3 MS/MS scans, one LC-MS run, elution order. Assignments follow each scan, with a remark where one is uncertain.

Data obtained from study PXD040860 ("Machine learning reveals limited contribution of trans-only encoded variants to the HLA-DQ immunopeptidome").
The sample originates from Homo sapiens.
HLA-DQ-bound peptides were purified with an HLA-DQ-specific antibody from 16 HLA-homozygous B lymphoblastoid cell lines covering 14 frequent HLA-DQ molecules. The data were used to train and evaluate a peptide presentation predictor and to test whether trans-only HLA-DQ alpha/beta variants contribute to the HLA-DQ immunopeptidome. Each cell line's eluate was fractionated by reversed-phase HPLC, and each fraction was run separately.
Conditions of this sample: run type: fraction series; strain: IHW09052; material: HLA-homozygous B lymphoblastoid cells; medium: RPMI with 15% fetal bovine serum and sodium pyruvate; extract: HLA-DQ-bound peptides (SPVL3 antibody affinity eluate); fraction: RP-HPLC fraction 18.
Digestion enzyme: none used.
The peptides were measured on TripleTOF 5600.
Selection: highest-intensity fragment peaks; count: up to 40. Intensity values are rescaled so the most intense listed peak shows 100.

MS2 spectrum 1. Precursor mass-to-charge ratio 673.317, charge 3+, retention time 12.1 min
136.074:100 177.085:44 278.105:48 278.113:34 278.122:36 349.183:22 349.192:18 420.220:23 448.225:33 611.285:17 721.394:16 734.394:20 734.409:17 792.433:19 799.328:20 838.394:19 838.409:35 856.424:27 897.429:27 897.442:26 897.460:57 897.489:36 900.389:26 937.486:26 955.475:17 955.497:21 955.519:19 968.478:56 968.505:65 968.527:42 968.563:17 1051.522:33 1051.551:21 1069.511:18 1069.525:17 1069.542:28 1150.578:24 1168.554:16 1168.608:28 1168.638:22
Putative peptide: ETVPRSGEVYTCQVEHPS, weak
Fragment ions: imm. Y 136.074, y7 799.328, b8-H2O 838.409, b8 856.424, y8 900.389, b9-H2O 937.486, b9 955.475

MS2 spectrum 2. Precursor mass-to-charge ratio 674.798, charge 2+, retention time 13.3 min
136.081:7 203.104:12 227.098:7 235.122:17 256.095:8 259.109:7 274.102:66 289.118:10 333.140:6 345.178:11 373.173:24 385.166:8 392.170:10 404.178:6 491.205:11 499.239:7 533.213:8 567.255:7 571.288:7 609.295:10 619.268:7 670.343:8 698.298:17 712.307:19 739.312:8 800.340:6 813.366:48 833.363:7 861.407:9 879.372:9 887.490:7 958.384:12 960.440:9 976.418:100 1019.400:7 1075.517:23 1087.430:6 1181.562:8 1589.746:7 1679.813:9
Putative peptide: SGEVYTCQVEHP, strong
Fragment ions: y2-H2O 235.122, b3-H2O 256.095, b3 274.102, a4 345.178, b4 373.173, y5 609.295, b6-H2O 619.268, y6 712.307, y7 813.366, y8-H2O 958.384, y8 976.418, y9 1075.517

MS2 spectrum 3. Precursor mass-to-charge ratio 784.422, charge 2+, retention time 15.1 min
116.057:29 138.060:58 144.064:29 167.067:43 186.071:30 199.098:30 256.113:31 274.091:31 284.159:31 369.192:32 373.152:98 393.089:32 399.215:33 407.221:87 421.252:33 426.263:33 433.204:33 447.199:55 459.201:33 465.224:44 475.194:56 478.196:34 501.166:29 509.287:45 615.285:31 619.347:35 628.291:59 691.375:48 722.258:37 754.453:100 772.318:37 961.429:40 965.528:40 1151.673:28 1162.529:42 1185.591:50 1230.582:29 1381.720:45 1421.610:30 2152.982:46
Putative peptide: SVPVTKTNLPNPSVD, strong
Fragment ions: b3 284.159, y6 628.291, y13++ 691.375, b11 1151.673, y11 1185.591, y13 1381.720